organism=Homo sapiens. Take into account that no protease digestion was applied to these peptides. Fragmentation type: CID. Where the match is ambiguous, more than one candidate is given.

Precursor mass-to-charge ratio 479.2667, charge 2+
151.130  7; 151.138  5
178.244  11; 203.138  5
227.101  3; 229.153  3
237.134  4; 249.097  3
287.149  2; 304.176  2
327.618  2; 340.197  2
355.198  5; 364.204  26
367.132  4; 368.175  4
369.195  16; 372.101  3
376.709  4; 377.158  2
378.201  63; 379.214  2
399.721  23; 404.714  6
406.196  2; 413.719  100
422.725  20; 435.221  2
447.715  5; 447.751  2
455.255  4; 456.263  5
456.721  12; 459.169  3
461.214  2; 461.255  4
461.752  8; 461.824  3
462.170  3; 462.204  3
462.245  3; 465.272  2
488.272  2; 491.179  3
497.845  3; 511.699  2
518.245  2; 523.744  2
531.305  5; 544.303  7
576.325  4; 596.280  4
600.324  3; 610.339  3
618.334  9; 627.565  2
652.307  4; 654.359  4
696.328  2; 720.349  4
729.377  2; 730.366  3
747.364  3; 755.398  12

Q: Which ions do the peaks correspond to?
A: 413.719 b8²⁺, 378.201 b7²⁺, 369.195 b7-H2O²⁺, 755.398 b7, 618.334 b6, 404.714 b8-H2O²⁺, 531.305 b5, 203.138 y2, 654.359 y7, 600.324 b6-H2O, 304.176 b2, 340.197 y3, 287.149 b2-NH3

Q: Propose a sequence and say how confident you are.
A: FRGGLSHAL
Certainty: very high, 98%

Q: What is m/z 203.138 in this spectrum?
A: For m/z 203.138, the assignment is y2: the last 2 residues (AL), charge 1+.

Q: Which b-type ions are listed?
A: b2, b5, b6, b7 and b8.

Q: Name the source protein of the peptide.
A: TBC1 domain family member 15 (TBC1D15, Q8TC07), residues 343 to 351.

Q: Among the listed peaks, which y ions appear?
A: y2, y3 and y7.